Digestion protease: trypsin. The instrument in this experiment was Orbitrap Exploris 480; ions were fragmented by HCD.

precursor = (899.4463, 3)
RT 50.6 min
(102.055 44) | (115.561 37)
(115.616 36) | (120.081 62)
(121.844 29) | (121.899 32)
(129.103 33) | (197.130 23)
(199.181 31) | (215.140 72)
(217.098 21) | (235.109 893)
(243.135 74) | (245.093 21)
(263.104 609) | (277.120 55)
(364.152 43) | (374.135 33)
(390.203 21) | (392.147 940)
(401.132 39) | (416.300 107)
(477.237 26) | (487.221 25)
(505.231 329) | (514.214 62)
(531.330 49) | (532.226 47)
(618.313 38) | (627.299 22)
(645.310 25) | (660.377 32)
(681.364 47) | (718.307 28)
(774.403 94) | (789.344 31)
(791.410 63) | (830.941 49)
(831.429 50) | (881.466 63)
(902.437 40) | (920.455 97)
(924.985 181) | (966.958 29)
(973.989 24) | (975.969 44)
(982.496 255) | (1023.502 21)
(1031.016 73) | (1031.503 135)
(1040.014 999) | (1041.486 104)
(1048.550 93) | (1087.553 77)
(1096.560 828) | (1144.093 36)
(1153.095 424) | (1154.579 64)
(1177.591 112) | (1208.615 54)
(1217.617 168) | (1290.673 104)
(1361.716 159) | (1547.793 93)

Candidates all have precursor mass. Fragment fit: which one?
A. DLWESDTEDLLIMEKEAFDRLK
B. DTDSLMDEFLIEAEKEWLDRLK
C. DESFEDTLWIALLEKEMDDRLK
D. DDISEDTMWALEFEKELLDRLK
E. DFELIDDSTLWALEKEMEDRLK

Chosen: E (DFELIDDSTLWALEKEMEDRLK). Counting the matched b and y ions gives 2 for A, 3 for B, 2 for C, 2 for D and 23 for E.

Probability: 99%
Ion assignments: y17 2+ = 1040.014, b3 = 392.147, a2 = 235.109, y18 2+ = 1096.560, b2 = 263.104, y19 2+ = 1153.095, b4 = 505.231, y16 2+ = 982.496, y15 2+ = 924.985, y20 2+ = 1217.617, y11 = 1361.716, y9 = 1177.591, y3 = 416.300, y10 = 1290.673, y7 = 920.455, y12 2+ = 774.403, y8 = 1048.550, y12 = 1547.793, y18-H2O 2+ = 1087.553, int. EL = 243.135, int. TL = 215.140, y6 = 791.410, y14 2+ = 881.466, immonium F = 120.081, int. FE = 277.120, y20-H2O 2+ = 1208.615, y13 2+ = 830.941, y4 = 531.330, y11 2+ = 681.364, immonium E = 102.055, a3 = 364.152, y7-H2O = 902.437, b5 = 618.313, y19-H2O 2+ = 1144.093, b3-H2O = 374.135, y1-H2O = 129.103, a4 = 477.237, b4-H2O = 487.221, y16-NH3 2+ = 973.989, int. TL-H2O = 197.130, b2-H2O = 245.093, int. FEL = 390.203